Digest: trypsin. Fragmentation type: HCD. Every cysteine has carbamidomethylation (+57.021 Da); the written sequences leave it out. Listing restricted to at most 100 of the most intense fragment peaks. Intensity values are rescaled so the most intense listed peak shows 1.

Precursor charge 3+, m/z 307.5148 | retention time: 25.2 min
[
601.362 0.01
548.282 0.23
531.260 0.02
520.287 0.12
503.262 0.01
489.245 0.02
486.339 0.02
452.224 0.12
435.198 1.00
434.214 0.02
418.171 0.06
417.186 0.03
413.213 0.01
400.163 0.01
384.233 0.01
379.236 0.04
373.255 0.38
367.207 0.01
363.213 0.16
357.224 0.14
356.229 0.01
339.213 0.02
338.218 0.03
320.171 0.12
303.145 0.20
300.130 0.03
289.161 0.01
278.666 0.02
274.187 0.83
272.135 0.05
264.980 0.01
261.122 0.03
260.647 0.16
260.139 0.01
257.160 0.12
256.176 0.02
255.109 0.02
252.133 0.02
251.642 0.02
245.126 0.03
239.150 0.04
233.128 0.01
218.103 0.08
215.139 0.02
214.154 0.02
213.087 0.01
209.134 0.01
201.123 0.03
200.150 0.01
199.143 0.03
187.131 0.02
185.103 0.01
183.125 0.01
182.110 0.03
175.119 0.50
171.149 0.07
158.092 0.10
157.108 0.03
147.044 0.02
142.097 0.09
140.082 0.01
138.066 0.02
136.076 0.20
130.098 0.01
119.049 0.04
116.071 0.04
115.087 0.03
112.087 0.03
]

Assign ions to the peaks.
175.119  y1+ +R
274.187  y2+ +V
373.255  y3+ +V
187.131  y3++
486.339  y4+ +I
601.362  y5+ +D
379.236  y6++ +R
320.171  b2+ +YR
435.198  b3+ +D
218.103  b3++
548.282  b4+ +I
157.108  y1-H2O+
158.092  y1-NH3+
256.176  y2-H2O+
257.160  y2-NH3+
356.229  y3-NH3+
303.145  b2-NH3+
417.186  b3-H2O+
418.171  b3-NH3+
531.260  b4-NH3+
520.287  a4+
171.149  int VV-CO
199.143  int VV
272.135  int RD
112.087  immonium R-NH3
136.076  immonium Y

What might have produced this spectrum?
YRDIVVR (firm, 99%)

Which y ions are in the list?
y1, y2, y3, y4, y5 and y6.

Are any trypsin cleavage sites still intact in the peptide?
The missed-cleavage count is 1, with no cut after R2.

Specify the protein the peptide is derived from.
Chromodomain Y-like protein (CDYL, Q9Y232), residues 341 to 347.

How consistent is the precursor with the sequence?
Theoretical m/z = 307.5153, thus error = -1.5 ppm.